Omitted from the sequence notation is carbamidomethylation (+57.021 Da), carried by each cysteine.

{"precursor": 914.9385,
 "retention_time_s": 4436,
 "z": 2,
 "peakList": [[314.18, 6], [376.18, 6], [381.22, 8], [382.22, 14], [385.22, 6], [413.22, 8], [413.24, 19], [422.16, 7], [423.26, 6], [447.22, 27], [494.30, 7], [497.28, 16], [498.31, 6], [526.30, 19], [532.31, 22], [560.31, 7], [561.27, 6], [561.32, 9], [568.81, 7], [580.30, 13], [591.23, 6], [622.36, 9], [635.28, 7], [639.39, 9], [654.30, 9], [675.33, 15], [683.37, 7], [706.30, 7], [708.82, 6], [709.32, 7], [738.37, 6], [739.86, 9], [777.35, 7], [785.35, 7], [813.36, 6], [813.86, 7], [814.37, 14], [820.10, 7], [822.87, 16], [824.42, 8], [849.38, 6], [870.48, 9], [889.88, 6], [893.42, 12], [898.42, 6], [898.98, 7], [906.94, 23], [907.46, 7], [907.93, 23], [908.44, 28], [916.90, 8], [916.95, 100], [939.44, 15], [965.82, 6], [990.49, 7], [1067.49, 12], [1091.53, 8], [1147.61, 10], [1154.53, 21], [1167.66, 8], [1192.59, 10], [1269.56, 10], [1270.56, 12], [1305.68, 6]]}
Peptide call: ALIDFDSQDSNELSFK (near certain)
Molecular formula: C80H121N19O30
Matched intensity: 29%
Observed mass: 1827.862 Da
Order not fixed by the main ion series: A1-L2, I3-D4, S10-E12, S14-K16
Marked peaks: 376.18 [int. IDF]; 381.22 [y3]; 413.24 [b4]; 494.30 [y4]; 532.31 [a5]; 560.31 [b5]; 635.28 [y11^2]; 675.33 [b6]; 708.82 [y12^2]; 709.32 [y12^2+i]; 813.86 [y14-H2O^2]; 814.37 [y14-NH3^2]; 822.87 [y14^2]; 824.42 [y7]; 939.44 [y8]; 1067.49 [y9]; 1154.53 [y10]; 1269.56 [y11]; 1270.56 [y11+i]

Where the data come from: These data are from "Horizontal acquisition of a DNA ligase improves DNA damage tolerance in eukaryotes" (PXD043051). Organism: Adineta vaga. Bdelloid rotifer Adineta vaga was exposed to X-ray radiation and its soluble proteome was compared with non-irradiated animals at several times after irradiation. The aim was to find proteins induced by ionizing radiation, such as a horizontally acquired DNA ligase. Recorded for this sample: material: whole animal soluble protein extract. Protein cleavage by trypsin. Analysis was carried out on timsTOF Pro.